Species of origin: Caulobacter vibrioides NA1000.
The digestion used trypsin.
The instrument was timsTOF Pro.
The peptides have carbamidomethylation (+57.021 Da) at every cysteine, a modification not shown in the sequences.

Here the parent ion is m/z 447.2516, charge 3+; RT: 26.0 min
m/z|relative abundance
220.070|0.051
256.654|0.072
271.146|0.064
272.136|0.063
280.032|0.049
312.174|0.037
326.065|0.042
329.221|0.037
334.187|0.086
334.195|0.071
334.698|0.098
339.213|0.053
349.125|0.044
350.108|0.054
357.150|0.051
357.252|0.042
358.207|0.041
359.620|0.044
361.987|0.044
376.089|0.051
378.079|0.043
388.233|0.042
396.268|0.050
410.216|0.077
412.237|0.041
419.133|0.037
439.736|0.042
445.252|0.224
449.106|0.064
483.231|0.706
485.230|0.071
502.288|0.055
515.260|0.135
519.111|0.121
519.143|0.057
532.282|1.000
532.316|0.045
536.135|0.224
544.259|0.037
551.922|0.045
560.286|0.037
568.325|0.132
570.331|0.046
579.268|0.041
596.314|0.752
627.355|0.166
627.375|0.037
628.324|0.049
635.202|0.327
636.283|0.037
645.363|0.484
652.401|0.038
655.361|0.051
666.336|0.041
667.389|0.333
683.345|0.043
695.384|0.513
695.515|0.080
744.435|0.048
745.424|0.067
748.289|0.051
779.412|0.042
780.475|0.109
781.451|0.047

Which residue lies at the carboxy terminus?
Arginine [R].

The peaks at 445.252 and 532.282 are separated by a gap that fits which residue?
The match is serine (S): gap 87.030, residue mass 87.032.

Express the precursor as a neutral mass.
1338.733 Da, obtained as 3 × (m/z − 1.00728).

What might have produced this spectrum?
GGRPDLVLSGVNR - 0.99

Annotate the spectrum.
b3 = 271.146; y2-NH3 = 272.136; y3 = 388.233; b9-NH3++ = 439.736; y4 = 445.252; b5 = 483.231; y5-NH3 = 515.260; y5 = 532.282; b6 = 596.314; y6-H2O = 627.355; y6 = 645.363; a7 = 667.389; b7 = 695.384; y7 = 744.435

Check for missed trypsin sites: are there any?
None present.

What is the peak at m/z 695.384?
That's b7 at m/z 695.384, in other words the first 7 residues (GGRPDLV), charge 1+.